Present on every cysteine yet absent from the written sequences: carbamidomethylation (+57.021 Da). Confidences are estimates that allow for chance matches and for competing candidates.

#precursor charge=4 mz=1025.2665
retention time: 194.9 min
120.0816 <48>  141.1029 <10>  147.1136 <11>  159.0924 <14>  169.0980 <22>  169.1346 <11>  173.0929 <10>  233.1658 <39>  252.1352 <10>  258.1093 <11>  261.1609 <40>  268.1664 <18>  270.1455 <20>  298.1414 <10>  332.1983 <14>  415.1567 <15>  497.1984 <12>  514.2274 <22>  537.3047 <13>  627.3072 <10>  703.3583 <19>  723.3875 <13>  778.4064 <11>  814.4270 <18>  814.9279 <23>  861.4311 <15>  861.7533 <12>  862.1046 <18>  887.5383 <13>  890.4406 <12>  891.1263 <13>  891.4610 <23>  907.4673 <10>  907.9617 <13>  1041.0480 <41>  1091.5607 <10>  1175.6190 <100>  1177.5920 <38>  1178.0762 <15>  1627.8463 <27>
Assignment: LFATEATSDWLNAN[Deamidated]NVPATPVAWPSQEGQNPSLSSIRK - 20%; else LFATEATSDWLN[Deamidated]ANNVPATPVAWPSQEGQNPSLSSIRK - 20%; else LFATEATSDWLNANN[Deamidated]VPATPVAWPSQEGQNPSLSSIRK - 20%; else another sequence or form - 40%
Precursor neutral mass: 4097.037 Da
Assignments (first sequence): y1+ (147.1136); y8+ (887.5383); y15+ (1627.8463); y15++ (814.4270); y16++ (907.4673); y19++ (1041.0480); y22++ (1175.6190); b2+ (261.1609); b3+ (332.1983); a2+ (233.1658); internal PA-CO (141.1029); internal PA (169.0980); internal AT (173.0929); internal PAT-H2O (252.1352); internal QE (258.1093); internal VPA (268.1664); internal PAT (270.1455); internal NAN[Deamidated]N (415.1567); internal PATPVA (537.3047); imm(F) (120.0816); imm(W) (159.0924); y15++ 13C (814.9279); y16++ 13C (907.9617)

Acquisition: The sample analysed here came from Homo sapiens. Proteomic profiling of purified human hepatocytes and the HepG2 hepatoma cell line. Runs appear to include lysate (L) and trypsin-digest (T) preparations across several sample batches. Sample conditions: method: Q Exactive, LC-MS/MS. Proteolysis was carried out with trypsin. Acquired with HCD fragmentation.